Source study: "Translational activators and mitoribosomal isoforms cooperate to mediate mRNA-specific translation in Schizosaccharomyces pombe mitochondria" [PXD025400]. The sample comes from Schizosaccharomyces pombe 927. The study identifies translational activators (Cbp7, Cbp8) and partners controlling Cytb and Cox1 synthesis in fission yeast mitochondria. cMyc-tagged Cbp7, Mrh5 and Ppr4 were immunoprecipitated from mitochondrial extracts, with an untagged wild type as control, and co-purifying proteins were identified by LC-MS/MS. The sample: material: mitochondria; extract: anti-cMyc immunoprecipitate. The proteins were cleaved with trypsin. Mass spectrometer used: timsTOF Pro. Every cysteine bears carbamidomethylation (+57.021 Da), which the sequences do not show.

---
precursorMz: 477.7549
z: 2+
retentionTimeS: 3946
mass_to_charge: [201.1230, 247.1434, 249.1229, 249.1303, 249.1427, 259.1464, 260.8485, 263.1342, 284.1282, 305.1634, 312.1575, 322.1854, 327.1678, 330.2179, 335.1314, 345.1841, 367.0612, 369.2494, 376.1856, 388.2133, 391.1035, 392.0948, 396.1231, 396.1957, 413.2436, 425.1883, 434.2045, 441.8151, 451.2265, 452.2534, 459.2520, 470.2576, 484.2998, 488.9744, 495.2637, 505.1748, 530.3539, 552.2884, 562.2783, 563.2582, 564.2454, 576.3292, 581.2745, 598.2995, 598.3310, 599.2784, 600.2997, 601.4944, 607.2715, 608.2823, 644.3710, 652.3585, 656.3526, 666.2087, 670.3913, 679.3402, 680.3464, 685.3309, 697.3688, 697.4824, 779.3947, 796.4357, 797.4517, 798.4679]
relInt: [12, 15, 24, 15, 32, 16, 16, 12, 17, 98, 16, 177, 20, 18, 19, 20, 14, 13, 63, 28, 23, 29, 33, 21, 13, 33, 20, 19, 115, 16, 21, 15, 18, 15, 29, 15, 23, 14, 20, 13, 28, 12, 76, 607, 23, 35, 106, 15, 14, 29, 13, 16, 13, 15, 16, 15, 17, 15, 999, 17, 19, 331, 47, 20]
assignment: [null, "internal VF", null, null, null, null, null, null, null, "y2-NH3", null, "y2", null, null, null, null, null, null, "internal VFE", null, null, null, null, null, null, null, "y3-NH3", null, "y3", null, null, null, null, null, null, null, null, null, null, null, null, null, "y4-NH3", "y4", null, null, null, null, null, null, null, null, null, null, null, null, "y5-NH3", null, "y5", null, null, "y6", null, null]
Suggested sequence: SAVVFEFR
Est. probability: 99%
Modifications: none | Chemical formula: C45H67N11O12 | Share of listed intensity explained: 69% | Species: Schizosaccharomyces pombe | Precursor neutral mass: 953.495 Da